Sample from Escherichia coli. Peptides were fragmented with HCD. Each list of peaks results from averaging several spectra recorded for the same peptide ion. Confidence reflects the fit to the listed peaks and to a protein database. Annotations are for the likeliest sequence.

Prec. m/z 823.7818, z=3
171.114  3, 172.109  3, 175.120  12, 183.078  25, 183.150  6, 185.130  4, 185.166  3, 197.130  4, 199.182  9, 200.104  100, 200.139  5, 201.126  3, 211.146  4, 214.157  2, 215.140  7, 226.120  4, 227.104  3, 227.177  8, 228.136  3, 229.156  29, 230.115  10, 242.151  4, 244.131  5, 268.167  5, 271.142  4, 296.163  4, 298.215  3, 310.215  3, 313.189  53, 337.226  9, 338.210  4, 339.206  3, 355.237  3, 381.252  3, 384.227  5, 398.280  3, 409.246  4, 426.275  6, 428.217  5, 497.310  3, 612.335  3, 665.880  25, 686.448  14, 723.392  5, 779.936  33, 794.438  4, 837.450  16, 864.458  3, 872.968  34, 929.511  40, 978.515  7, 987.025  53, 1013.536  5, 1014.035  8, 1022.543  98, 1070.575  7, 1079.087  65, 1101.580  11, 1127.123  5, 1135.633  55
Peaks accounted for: a2 at 172.109 | y1 at 175.120 | b2-NH3 at 183.078 | internal LA at 185.130 | internal LL-CO at 199.182 | b2 at 200.104 | internal LS at 201.126 | internal QL-CO at 214.157 | internal LL at 227.177 | internal QL at 242.151 | b3-NH3 at 296.163 | internal LLA at 298.215 | b3 at 313.189 | internal QLL at 355.237 | a4 at 398.280 | b4-NH3 at 409.246 | b4 at 426.275 | b5 at 497.310 | b6 at 612.335 | y11++ at 665.880 | y5 at 686.448 | y12++ at 723.392 | y13++ at 779.936 | y14++ at 837.450 | y15-NH3++ at 864.458 | y15++ at 872.968 | y16++ at 929.511 | y17-NH3++ at 978.515 | y17++ at 987.025 | y18-NH3++ at 1014.035 | y18++ at 1022.543 | y19-NH3++ at 1070.575 | y19++ at 1079.087 | y9-NH3 at 1101.580 | y20-NH3++ at 1127.123 | y20++ at 1135.633
First choice: AQLLADLADLDVLSTEDLKNRR (confidence 99%)
Molecular formula: C105H181N31O37
Matched intensity: 84%
Bonds covered: 12 of 21
Residues whose order the peaks leave open: A1-Q2, V12-D17, L18-R21